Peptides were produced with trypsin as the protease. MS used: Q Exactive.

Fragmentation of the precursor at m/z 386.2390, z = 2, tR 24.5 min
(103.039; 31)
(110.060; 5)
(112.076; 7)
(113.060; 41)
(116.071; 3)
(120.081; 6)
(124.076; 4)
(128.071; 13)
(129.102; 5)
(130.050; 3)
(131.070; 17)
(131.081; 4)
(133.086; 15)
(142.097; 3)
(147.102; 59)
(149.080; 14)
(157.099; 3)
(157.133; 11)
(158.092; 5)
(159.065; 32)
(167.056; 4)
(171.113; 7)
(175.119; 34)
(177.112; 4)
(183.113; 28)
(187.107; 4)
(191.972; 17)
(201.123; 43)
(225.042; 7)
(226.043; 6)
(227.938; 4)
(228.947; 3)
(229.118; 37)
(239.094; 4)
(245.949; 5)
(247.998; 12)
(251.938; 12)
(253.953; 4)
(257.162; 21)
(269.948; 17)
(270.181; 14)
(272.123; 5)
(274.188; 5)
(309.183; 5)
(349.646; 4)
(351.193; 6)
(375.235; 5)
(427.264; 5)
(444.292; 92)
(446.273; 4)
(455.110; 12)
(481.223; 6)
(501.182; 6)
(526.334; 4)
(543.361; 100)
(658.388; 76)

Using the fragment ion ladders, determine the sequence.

Neutral mass 770.463 Da (precursor m/z 386.2390, 2+).

y series | from C-terminus | start H2O + H+ (19.018):
y1 175.119: +156.101 = R
y2 274.188: +99.069 = V
y4 444.292: +170.104 = a mass that would fit A + V, or G + L/I
y5 543.361: +99.069 = V
y6 658.388: +115.027 = D
From the last y ion to the whole peptide (MH+): 113.08 = L/I

Result: LDV[170.104]VR, incomplete where a mass is shown. Mass does not tell L from I, so L stands for either.

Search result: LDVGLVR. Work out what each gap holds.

The gap of 170.104 is GL, calculated 170.106.
Peptide mass: 770.465 Da (calculated).

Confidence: high, 99%
Interpreted peaks: 158.092 is y1-NH3+, 171.113 is int. GL, 175.119 is y1+, 201.123 is a2+, 229.118 is b2+, 257.162 is y2-NH3+, 270.181 is int. VGL, 272.123 is int. DVG, 274.188 is y2+, 427.264 is y4-NH3+, 444.292 is y4+, 526.334 is y5-NH3+, 543.361 is y5+, 658.388 is y6+